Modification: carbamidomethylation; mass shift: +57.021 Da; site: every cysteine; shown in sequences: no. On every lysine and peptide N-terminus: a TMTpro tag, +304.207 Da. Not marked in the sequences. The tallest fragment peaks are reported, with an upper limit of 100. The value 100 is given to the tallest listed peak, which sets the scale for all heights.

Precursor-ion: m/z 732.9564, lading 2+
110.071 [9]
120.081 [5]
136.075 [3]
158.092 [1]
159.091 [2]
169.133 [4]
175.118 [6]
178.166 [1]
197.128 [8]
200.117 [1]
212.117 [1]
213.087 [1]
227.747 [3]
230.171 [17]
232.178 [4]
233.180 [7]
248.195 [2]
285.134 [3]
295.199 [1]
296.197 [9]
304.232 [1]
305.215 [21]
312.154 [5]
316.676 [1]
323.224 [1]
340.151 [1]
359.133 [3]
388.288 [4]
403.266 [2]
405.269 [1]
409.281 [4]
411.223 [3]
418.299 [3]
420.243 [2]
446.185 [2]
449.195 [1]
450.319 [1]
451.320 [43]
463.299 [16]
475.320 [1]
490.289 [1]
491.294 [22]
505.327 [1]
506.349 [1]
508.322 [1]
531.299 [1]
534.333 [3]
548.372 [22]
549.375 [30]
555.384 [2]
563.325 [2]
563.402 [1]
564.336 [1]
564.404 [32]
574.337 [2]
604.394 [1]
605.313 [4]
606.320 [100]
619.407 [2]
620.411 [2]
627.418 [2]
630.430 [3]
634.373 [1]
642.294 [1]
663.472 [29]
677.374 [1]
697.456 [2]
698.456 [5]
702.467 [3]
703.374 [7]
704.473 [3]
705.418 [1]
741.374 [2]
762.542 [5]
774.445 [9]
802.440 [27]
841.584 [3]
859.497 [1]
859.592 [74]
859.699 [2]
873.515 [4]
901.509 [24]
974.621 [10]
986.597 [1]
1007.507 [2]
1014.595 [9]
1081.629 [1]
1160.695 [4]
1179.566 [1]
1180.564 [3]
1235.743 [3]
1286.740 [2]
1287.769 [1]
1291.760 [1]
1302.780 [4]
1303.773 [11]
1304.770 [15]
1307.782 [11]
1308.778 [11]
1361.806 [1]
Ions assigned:
159.091,imm. W
169.133,int(PV-CO)
197.128,int(PV)
213.087,int(DP)
296.197,int(PVV)
305.215,intact tag
312.154,int(DPV)
409.281,int(PVVL)
411.223,int(DPVV)
451.320,y1
463.299,a1
491.294,b1
564.404,y2
606.320,b2
663.472,y3
703.374,b3
762.542,y4
774.445,a4
802.440,b4
859.592,y5
873.515,a5
901.509,b5
974.621,y6
986.597,a6
1014.595,b6
First choice: WDPVVLK, probability 0.99
Modified residues: only the fixed ones; Chemical formula: C58[13C]14H115N11[15N]4O16; Theoretical neutral mass: 1463.8997 Da; Error: -1.0 ppm; Share of listed intensity explained: 63%; Cleavages seen: 6 of 6; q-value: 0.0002; Protein match: U3 small nucleolar RNA-associated protein 14 homolog A (UTP14A, Q9BVJ6); Location: 144-150; Organism: Homo sapiens; Residues the ladder does not order: none

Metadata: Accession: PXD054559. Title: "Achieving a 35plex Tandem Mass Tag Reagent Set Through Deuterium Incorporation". Origin (species): Homo sapiens. Experimental condition: material: cells. For digestion, trypsin was used. Ion dissociation was performed by HCD.